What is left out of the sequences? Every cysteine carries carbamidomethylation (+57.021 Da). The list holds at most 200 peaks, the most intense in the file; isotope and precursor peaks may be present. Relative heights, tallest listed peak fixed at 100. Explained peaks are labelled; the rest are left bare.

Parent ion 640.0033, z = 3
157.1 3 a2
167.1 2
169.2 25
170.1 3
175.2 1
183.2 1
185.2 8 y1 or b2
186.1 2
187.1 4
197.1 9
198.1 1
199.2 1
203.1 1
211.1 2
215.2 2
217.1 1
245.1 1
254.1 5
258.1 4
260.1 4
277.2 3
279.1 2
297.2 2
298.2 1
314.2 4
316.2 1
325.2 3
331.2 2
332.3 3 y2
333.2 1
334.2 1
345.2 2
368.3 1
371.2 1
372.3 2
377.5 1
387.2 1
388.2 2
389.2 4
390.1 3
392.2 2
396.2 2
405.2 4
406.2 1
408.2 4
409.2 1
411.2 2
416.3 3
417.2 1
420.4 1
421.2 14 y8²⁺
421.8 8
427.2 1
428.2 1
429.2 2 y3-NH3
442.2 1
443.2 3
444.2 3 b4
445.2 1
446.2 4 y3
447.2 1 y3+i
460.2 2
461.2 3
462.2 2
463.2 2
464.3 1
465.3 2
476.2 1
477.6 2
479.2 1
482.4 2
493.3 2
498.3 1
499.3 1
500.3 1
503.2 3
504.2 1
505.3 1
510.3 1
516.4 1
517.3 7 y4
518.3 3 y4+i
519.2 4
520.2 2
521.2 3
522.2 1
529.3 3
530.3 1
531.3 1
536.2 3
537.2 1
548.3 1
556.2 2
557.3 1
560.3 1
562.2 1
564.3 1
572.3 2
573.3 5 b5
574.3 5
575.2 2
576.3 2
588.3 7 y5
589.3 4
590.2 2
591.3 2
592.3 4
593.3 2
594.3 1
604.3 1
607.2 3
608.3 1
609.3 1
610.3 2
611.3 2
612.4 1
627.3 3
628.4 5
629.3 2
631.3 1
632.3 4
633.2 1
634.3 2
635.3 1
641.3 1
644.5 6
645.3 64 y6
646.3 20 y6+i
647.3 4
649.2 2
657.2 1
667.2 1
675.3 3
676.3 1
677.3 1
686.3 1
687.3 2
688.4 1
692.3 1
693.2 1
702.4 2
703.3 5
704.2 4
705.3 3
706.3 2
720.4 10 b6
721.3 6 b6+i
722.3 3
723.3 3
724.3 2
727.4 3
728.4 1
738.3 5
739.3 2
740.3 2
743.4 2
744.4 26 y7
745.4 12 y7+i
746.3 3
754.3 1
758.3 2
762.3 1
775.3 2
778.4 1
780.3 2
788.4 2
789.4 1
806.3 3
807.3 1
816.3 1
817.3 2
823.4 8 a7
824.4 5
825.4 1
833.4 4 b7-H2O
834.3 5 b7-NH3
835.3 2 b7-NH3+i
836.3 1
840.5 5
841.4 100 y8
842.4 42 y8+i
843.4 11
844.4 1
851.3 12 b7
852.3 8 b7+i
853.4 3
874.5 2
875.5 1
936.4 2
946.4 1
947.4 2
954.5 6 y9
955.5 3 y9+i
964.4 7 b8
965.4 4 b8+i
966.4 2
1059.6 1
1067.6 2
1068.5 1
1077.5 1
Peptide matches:
1) LAMQEFMILPVGAANFR(+10.01): very strong, 99%
Formula: C81[13C]6H138N18[15N]4O22S2; Calculated mass: 1916.9880 Da; Error: +0.0 ppm; Matched intensity: 51%; Protein match: Alpha-enolase (ENO1, P06733); Taxon: Homo sapiens; Neutral mass: 1916.988 Da

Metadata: The sample was sourced from Homo sapiens. The instrument used was Orbitrap Fusion. MS2 resolution: low (0.5 m/z tolerance).